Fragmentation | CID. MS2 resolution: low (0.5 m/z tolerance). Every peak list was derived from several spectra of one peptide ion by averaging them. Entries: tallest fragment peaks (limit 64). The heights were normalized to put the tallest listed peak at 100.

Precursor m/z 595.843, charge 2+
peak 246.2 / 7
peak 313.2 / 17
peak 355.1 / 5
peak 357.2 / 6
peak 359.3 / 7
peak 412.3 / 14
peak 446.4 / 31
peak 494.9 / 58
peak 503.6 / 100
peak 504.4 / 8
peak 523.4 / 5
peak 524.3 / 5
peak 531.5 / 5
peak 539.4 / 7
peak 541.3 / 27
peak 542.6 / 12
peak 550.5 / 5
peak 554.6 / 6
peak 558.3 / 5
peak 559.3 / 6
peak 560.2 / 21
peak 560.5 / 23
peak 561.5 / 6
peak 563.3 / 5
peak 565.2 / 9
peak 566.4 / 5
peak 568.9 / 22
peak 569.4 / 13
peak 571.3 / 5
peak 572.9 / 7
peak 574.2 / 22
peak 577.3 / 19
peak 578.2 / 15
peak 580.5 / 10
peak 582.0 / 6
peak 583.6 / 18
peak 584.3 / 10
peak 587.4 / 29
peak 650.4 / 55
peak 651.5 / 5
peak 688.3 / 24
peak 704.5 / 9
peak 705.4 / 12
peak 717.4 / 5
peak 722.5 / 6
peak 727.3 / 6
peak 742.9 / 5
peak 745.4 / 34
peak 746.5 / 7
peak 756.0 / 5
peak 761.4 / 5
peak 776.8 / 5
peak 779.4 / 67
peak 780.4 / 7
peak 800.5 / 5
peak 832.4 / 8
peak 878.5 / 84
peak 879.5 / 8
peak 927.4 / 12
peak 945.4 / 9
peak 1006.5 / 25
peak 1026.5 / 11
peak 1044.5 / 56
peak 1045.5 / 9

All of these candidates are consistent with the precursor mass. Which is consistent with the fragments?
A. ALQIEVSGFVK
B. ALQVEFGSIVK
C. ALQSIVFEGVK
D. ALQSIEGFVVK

Candidate B: ALQVEFGSIVK. Ion matches (b and y): 8 for A, 17 for B, 8 for C and 8 for D.

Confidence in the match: secure, 99%
Peak annotations: 246.2: y2 +VK, 359.3: y3 +I, 446.4: y4 +S, 650.4: y6 +FG, 779.4: y7 +E, 878.5: y8 +V, 1006.5: y9 +Q, 503.6: y9(2+), 560.5: y10(2+) +L, 313.2: b3 +ALQ, 412.3: b4 +V, 541.3: b5 +E, 688.3: b6 +F, 745.4: b7 +G, 832.4: b8 +S, 945.4: b9 +I, 1044.5: b10 +V, 761.4: y7-H2O, 494.9: y9-H2O(2+), 523.4: b5-H2O, 727.3: b7-H2O, 927.4: b9-H2O, 1026.5: b10-H2O, 717.4: a7, 651.5: y6+i, 746.5: b7+i, 780.4: y7+i, 879.5: y8+i, 1045.5: b10+i